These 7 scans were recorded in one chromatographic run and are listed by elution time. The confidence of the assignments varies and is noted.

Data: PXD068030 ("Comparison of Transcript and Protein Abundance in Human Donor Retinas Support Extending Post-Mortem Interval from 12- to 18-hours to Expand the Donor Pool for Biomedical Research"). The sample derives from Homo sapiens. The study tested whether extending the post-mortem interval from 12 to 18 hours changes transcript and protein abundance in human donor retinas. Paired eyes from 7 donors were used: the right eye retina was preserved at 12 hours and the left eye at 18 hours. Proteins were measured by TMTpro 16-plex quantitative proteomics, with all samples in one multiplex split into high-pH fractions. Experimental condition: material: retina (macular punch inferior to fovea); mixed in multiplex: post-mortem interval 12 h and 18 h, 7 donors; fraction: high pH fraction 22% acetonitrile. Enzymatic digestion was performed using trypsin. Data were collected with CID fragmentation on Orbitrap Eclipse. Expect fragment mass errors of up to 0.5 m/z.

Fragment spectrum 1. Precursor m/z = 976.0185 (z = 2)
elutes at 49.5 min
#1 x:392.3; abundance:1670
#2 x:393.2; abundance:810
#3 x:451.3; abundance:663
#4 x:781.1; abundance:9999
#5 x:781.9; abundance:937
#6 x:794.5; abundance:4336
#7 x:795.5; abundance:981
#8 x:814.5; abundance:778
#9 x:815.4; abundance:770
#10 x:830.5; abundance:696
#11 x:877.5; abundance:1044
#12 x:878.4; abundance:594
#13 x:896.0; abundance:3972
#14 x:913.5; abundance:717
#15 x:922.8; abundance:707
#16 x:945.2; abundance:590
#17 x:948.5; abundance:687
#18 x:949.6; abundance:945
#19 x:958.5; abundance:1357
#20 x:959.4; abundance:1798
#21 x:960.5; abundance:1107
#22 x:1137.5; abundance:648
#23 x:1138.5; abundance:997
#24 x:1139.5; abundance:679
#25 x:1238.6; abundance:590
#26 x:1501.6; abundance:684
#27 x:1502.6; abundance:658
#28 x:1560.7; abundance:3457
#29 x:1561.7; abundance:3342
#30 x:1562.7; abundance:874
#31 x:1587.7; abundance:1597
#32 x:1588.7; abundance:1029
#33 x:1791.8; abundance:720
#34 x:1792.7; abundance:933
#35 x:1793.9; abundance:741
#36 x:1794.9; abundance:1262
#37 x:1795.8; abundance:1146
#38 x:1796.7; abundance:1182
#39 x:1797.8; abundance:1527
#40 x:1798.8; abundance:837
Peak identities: 451.3 -> y1 +K(tmtpro); 830.5 -> y4 +SYE; 1137.5 -> y7 +SGY; 392.3 -> b1 +(tmtpro)-S; 814.5 -> b5; 958.5 -> b7 +SG
Best match: (tmtpro)-SPPEVSGYSYEK(tmtpro) [leaning]

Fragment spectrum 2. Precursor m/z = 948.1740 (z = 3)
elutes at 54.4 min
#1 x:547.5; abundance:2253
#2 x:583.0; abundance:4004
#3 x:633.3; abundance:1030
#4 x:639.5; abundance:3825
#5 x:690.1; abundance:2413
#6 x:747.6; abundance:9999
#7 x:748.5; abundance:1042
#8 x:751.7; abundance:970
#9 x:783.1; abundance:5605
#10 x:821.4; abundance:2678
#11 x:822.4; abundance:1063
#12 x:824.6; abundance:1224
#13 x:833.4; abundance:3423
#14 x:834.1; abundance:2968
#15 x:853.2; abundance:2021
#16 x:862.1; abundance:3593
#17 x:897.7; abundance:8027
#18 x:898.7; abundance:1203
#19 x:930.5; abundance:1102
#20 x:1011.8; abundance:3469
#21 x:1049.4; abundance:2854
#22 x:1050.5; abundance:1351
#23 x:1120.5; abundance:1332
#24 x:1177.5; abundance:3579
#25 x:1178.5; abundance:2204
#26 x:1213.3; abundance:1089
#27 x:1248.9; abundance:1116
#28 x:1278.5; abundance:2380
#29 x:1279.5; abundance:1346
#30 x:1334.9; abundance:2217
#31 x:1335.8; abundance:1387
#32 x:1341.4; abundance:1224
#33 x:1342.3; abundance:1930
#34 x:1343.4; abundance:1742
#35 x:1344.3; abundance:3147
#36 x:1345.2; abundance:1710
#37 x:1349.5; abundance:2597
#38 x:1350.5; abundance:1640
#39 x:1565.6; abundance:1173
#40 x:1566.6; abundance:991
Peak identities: 633.3 -> y6; 821.4 -> y8 +ST; 1049.4 -> y10 +VE; 1120.5 -> y11 +A; 1177.5 -> y12 +G; 1278.5 -> y13 +T; 1349.5 -> y14 +A; 1565.6 -> y16 +TN(deam); 547.5 -> b5²⁺; 583.0 -> b6²⁺ +A; 690.1 -> b8²⁺ +LT; 747.6 -> b9²⁺ +N(deam); 833.4 -> b11²⁺ +AT; 862.1 -> b12²⁺ +G; 897.7 -> b13²⁺ +A; 1011.8 -> b15²⁺ +VE; 1213.3 -> b19²⁺; 1248.9 -> b20²⁺ +A; 1334.9 -> b22²⁺ +GD; 824.6 -> b11-H2O²⁺; 853.2 -> b12-H2O²⁺; 639.5 -> b7²⁺ or y13²⁺; 783.1 -> b10²⁺ or y16²⁺; 822.4 -> y8+i; 1050.5 -> y10+i; 1178.5 -> y12+i; 1279.5 -> y13+i; 1350.5 -> y14+i; 1566.6 -> y16+i
Best match: (tmtpro)-K(tmtpro)AEGVALTN(deam)ATGAVESTSQAGDR [fairly confident]
Modified residues: a TMTpro tag on the N-terminus, a TMTpro tag on K1 and deamidation on N9 | Explained intensity: 81%

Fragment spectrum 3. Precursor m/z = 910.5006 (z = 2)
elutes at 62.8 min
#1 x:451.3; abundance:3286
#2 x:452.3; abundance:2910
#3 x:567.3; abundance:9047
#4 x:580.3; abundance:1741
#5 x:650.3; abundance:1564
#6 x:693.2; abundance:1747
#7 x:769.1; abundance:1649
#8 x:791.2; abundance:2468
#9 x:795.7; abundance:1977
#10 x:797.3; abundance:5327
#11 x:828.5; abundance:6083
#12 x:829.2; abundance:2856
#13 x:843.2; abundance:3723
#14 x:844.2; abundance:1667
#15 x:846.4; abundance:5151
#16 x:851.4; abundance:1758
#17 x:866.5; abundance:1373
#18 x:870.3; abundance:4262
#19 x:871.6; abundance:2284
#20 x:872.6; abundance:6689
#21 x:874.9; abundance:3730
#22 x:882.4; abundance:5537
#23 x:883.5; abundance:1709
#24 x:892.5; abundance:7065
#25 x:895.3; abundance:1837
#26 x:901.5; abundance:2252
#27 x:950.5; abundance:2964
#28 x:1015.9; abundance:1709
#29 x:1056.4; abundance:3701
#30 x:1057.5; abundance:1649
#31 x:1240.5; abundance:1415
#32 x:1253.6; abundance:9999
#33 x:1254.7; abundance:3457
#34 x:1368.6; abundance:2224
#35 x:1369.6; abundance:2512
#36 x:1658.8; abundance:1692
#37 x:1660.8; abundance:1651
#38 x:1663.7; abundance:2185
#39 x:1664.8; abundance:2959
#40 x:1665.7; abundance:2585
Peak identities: 451.3 -> y1 +K(tmtpro); 580.3 -> y2 +E; 693.2 -> y3 +I; 851.4 -> y5 +SA; 950.5 -> y6 +V; 1253.6 -> y9 +TSD; 1368.6 -> y10 +N(deam); 567.3 -> b2 +(tmtpro)-FN(deam); 870.3 -> b5 +TSD; 1056.4 -> b7 +VS; 1240.5 -> b9 +AI; 1369.6 -> b10 +E; 650.3 -> b3-H2O; 901.5 -> prec-H2O²⁺; 1057.5 -> b7+i; 1254.7 -> y9+i
Best match: (tmtpro)-FN(deam)TSDVSAIEK(tmtpro) [confident]
Modified residues: a TMTpro tag on the N-terminus, deamidation on N2 and a TMTpro tag on K11 | Explained intensity: 41%

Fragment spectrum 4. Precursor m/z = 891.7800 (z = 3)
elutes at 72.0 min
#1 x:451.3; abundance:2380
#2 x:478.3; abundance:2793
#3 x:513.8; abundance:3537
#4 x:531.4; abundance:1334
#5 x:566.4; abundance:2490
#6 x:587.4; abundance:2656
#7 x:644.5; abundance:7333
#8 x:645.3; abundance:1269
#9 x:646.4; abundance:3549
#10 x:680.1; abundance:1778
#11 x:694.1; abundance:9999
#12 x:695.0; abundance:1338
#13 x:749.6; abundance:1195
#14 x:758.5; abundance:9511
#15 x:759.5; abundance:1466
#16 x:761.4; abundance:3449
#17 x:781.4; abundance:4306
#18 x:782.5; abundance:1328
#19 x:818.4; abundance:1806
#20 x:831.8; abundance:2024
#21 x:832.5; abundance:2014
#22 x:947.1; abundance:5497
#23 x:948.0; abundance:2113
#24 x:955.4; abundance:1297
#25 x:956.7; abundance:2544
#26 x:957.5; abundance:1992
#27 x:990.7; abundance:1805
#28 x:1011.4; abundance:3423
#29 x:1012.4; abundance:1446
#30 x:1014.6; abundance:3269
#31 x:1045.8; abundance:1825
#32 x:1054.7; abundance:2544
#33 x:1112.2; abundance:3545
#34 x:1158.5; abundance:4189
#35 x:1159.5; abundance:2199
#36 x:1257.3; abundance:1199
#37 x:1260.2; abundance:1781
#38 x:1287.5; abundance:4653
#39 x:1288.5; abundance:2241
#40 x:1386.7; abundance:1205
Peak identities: 451.3 -> y1 +K(tmtpro); 566.4 -> y2 +D; 781.4 -> y4 +SQ; 1011.4 -> y6 +DD; 1158.5 -> y7 +F; 1287.5 -> y8 +E; 956.7 -> y14²⁺; 1014.6 -> y15²⁺ +N(deam); 531.4 -> b2 +(tmtpro)-IL; 646.4 -> b3 +N(deam); 761.4 -> b4 +N(deam); 818.4 -> b5 +G; 955.4 -> b6 +H; 478.3 -> b6²⁺; 513.8 -> b7²⁺ +A; 587.4 -> b8²⁺ +F; 644.5 -> b9²⁺ +N; 758.5 -> b11²⁺ +VE; 831.8 -> b12²⁺ +F; 947.1 -> b14²⁺ +DD; 990.7 -> b15²⁺ +S; 1054.7 -> b16²⁺ +Q; 1112.2 -> b17²⁺ +D; 694.1 -> y9²⁺ or b10²⁺; 1386.7 -> y9 or b10; 782.5 -> y4+i; 1012.4 -> y6+i; 1159.5 -> y7+i; 1288.5 -> y8+i
Best match: (tmtpro)-ILN(deam)N(deam)GHAFNVEFDDSQDK(tmtpro) [confident]
Modified residues: a TMTpro tag on the N-terminus, deamidation on N3, deamidation on N4 and a TMTpro tag on K18 | Explained intensity: 85%

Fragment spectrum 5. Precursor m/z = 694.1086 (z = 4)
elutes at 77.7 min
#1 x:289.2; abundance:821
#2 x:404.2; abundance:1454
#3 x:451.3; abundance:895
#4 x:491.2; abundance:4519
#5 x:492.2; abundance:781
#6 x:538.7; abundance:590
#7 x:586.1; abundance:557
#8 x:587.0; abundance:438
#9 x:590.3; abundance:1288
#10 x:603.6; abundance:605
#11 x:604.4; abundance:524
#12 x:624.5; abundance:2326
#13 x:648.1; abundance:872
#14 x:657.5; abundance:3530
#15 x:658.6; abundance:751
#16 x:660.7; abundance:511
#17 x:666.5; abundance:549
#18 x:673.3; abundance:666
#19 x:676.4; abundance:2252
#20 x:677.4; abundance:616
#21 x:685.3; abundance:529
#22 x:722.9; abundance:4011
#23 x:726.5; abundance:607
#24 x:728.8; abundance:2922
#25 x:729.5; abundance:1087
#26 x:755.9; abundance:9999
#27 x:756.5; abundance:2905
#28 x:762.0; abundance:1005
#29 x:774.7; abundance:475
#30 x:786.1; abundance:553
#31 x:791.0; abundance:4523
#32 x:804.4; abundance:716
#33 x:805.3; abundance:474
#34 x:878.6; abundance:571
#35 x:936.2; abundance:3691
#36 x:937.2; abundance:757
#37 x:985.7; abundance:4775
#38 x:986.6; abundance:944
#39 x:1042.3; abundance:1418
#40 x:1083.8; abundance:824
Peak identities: 289.2 -> y3 +GGR; 404.2 -> y4 +N(deam); 491.2 -> y5 +S; 590.3 -> y6 +V; 804.4 -> y8 +IT; 685.3 -> y20³⁺; 786.1 -> b13²⁺; 878.6 -> b15²⁺ +GQ; 936.2 -> b16²⁺ +D; 985.7 -> b17²⁺ +V; 1042.3 -> b18²⁺ +I; 673.3 -> y7-H2O; 1083.8 -> b19-H2O²⁺; 492.2 -> y5+i; 805.3 -> y8+i
Best match: (tmtpro)-GTAEGAVDAMLLHGQDVITVSN(deam)GGR [fairly confident]
Modified residues: a TMTpro tag on the N-terminus and deamidation on N22 | Explained intensity: 34%

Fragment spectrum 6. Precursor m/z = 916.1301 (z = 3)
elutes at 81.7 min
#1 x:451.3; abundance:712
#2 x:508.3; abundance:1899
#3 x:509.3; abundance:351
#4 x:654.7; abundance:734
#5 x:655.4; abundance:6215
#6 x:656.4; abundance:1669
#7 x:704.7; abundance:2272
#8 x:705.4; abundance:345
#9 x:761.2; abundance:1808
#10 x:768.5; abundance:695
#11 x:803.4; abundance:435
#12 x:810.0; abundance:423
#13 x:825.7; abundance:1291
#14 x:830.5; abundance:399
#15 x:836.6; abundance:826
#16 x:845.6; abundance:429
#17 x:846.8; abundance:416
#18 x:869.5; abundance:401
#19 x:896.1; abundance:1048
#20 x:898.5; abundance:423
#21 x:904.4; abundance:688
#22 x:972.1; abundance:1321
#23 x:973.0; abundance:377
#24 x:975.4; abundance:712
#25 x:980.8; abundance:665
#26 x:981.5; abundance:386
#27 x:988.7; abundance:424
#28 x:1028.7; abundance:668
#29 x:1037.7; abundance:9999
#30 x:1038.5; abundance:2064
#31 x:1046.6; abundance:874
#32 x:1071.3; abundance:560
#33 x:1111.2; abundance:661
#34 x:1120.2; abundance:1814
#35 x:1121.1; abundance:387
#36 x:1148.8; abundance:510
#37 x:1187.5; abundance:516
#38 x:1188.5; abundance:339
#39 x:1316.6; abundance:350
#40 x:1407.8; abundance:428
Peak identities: 451.3 -> y1 +K(tmtpro); 508.3 -> y2 +G; 655.4 -> y3 +F; 768.5 -> y4 +I; 869.5 -> y5 +T; 1187.5 -> b8; 1316.6 -> b9 +E; 810.0 -> b12²⁺ +TNS; 845.6 -> b13²⁺ +A; 896.1 -> b14²⁺ +T; 1046.6 -> b17²⁺ +STI; 1120.2 -> b18²⁺ +F; 1148.8 -> b19²⁺ +G; 761.2 -> b12-H3PO4²⁺; 836.6 -> b13-H2O²⁺; 846.8 -> b14-H3PO4²⁺; 1037.7 -> b17-H2O²⁺; 1071.3 -> b18-H3PO4²⁺; 509.3 -> y2+i; 656.4 -> y3+i; 1188.5 -> b8+i
Best match: (tmtpro)-GTLSDS(ph)EIETNSATSTIFGK(tmtpro) [doubtful]; (tmtpro)-GTLS(ph)DSEIETNSATSTIFGK(tmtpro) [doubtful]; (tmtpro)-GT(ph)LSDSEIETNSATSTIFGK(tmtpro) [doubtful]; (tmtpro)-GTLSDSEIETNS(ph)ATSTIFGK(tmtpro) [doubtful]

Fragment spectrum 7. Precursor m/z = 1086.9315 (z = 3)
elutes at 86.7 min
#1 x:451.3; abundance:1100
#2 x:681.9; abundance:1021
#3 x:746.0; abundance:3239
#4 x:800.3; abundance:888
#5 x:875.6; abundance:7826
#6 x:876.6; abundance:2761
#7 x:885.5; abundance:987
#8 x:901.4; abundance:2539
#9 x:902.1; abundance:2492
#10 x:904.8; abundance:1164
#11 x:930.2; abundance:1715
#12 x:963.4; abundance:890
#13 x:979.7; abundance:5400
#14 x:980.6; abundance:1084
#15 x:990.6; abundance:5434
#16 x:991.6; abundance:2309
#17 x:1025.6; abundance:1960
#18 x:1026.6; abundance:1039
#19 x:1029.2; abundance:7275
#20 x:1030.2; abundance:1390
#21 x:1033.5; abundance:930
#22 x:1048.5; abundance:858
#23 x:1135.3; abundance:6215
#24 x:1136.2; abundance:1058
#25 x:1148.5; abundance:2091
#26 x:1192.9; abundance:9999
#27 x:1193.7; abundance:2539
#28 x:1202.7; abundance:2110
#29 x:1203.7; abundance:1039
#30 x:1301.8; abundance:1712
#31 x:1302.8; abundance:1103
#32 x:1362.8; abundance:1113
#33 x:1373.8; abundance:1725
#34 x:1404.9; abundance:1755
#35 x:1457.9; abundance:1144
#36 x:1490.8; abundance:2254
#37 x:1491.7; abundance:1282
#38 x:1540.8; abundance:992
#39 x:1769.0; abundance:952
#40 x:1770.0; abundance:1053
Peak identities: 451.3 -> y1 +K(tmtpro); 875.6 -> y5; 990.6 -> y6 +D; 1202.7 -> y8 +LV; 1301.8 -> y9 +V; 1457.9 -> y11 +GV; 1769.0 -> y14 +PVD; 1362.8 -> b9; 681.9 -> b9²⁺; 1490.8 -> b10 +Q; 746.0 -> b10²⁺; 901.4 -> b13²⁺ +PVD; 930.2 -> b14²⁺ +G; 979.7 -> b15²⁺ +V; 1029.2 -> b16²⁺ +V; 1135.3 -> b18²⁺ +LV; 1192.9 -> b19²⁺ +D; 1404.9 -> b23²⁺; 876.6 -> y5+i; 991.6 -> y6+i; 1203.7 -> y8+i; 1302.8 -> y9+i; 1491.7 -> b10+i; 1770.0 -> y14+i
Best match: (tmtpro)-DYIDHVSQ(deam)VQPVDGVVLVDPDLVK(tmtpro) [leaning]; (tmtpro)-DYIDHVSQVQ(deam)PVDGVVLVDPDLVK(tmtpro) [doubtful]